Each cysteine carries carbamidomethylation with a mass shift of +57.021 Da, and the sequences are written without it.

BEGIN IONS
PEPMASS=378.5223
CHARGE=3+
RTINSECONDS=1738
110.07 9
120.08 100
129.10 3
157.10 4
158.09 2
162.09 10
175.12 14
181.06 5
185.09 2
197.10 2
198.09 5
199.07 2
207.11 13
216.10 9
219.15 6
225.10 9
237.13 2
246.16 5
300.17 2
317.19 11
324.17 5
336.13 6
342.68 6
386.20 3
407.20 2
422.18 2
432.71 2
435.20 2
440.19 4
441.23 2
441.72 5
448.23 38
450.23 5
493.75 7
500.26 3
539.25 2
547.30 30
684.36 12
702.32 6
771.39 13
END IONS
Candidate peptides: {"FSQSHVMAAR": "high, 99%"}
Elemental formula: C48H76N16O14S; Precursor error: +0.3 ppm; Intensity explained: 83%; Bond coverage: 8 of 9; Taxon: Homo sapiens; Precursor neutral mass: 1132.545 Da
Assigned peaks: 175.12 y1 +R; 246.16 y2 +A; 317.19 y3 +A; 448.23 y4 +M; 547.30 y5 +V; 684.36 y6 +H; 342.68 y6^2+; 771.39 y7 +S; 386.20 y7^2+; 493.75 y9^2+ +SQ; 158.09 y1-NH3; 300.17 y3-NH3; 441.23 y8-H2O^2+; 441.72 y8-NH3^2+; 207.11 a2; 197.10 internal SH-CO; 198.09 internal SQ-H2O; 216.10 internal SQ; 225.10 internal SH; 237.13 internal HV; 324.17 internal SHV; 440.19 internal SQSH; 110.07 immonium H; 120.08 immonium F

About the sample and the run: The sample analysed here came from Homo sapiens. How were the ions fragmented? By HCD.